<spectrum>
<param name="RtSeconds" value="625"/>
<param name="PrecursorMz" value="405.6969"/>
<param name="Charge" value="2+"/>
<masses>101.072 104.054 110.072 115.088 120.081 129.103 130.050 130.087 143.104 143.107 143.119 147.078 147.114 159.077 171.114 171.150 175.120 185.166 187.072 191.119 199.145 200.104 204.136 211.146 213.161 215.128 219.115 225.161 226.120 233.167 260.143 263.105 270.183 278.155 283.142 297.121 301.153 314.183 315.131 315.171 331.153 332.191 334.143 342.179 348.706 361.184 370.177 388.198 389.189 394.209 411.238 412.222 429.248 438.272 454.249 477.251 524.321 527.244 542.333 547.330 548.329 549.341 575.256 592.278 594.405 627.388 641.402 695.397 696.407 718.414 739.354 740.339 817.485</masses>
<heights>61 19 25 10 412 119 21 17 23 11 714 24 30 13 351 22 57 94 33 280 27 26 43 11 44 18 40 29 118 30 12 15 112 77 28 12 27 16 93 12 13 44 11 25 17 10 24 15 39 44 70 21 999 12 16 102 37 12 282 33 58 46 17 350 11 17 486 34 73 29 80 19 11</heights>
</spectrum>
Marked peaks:
m/z 147.114: y1
m/z 278.155: y2
m/z 477.251: y4
m/z 592.278: y5
m/z 739.354: y6
m/z 370.177: y6^2+
m/z 219.115: b2
m/z 334.143: b3
m/z 129.103: y1-H2O
m/z 130.087: y1-NH3
m/z 260.143: y2-H2O
m/z 389.189: y3-NH3
m/z 575.256: y5-NH3
m/z 191.119: a2
m/z 315.131: internal DAQ
m/z 101.072: imm Q
m/z 104.054: imm M
m/z 120.081: imm F
Interpretation: AFDAQMK
Probability: 98%
Chemical formula: C35H55N9O11S; Monoisotopic mass: 809.3742 Da; Explained intensity: 29%; Backbone bonds with an ion: 5 of 6; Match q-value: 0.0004; Taxon: Acididesulfobacillus acetoxydans
Apparently also in the isolation window: AVVLPQGK, charge 2, m/z 406.26; its peaks: b2 171.114, y2 204.136, b3 270.183, y4 429.248, y5 542.333, y6 641.402

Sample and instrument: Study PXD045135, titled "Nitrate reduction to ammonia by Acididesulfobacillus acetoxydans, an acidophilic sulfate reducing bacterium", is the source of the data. The material is from Acididesulfobacillus acetoxydans. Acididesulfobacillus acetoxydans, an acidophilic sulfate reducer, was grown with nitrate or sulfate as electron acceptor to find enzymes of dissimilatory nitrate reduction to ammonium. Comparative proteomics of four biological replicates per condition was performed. Experimental condition: strain: DSM 29876; material: cells; medium: anoxic basal medium with glycerol and yeast extract; time: mid-exponential phase; treatment: nitrate as electron acceptor (20 mM nitrate). Proteins were cut into peptides with trypsin. Tandem mass spectra were obtained on Orbitrap Exploris 480 by means of HCD fragmentation.